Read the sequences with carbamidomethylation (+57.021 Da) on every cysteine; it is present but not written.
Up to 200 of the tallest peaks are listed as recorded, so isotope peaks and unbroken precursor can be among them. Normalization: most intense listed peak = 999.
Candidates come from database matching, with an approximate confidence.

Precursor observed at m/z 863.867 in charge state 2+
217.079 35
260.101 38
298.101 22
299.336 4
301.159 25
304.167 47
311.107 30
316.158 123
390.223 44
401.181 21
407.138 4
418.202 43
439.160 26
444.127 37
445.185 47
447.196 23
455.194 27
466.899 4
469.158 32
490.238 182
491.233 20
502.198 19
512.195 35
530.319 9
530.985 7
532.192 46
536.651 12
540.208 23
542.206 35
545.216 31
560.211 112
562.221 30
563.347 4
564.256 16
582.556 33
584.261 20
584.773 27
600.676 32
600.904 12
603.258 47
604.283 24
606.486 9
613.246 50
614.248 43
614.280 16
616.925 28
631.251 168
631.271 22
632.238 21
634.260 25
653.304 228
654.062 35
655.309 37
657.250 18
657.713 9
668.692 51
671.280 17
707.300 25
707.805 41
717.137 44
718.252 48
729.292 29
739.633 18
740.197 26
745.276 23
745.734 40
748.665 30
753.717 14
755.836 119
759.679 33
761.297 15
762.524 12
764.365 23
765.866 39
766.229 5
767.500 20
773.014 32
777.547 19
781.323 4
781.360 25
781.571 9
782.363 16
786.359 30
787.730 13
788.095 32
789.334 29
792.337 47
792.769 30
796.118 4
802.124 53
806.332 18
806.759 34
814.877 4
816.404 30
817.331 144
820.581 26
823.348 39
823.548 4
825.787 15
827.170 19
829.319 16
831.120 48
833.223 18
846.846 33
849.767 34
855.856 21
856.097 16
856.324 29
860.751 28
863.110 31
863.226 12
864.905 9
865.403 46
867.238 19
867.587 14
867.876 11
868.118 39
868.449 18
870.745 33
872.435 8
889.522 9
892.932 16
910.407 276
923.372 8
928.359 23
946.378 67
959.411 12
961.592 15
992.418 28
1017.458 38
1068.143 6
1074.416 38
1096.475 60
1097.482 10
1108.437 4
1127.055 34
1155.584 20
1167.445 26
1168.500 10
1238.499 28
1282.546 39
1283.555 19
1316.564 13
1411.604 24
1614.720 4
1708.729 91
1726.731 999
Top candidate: TDVEDAWEQYWER (secure)
Modifications: none
Formula: C77H103N19O27
Calculated mass: 1725.7271 Da
Explained intensity: 49%
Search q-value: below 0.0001
From protein: Histidinol-phosphatase (Amuc_1427, B2UKX6)
Residues: 131-143
Residues whose order the peaks leave open: T1-D2, E12-R13
Ion assignments:
m/z 304.17: y2 +ER
m/z 490.24: y3 +W
m/z 653.30: y4 +Y
m/z 781.36: y5 +Q
m/z 910.41: y6 +E
m/z 1096.48: y7 +W
m/z 584.26: y8²⁺ +A
m/z 1282.55: y9 +D
m/z 1411.60: y10 +E
m/z 755.84: y11²⁺ +V
m/z 217.08: b2 +TD
m/z 445.19: b4 +VE
m/z 560.21: b5 +D
m/z 631.25: b6 +A
m/z 817.33: b7 +W
m/z 946.38: b8 +E
m/z 1074.42: b9 +Q
m/z 447.20: y6-NH3²⁺
m/z 542.21: b5-H2O
m/z 613.25: b6-H2O
m/z 928.36: b8-H2O
m/z 603.26: a6
m/z 789.33: a7
m/z 1726.73: precursor
m/z 782.36: y5 M+1
m/z 1097.48: y7 M+1
m/z 1283.56: y9 M+1

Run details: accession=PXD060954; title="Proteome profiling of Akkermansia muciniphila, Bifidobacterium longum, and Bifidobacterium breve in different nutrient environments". Biological source: Akkermansia muciniphila ATCC BAA-835. Recorded for this sample: strain: ATCC BAA-835; treatment: monoculture; medium: BHI base medium; material: cell pellet; time: 24 h. Digestion enzyme: trypsin. The peptides were measured on timsTOF Pro.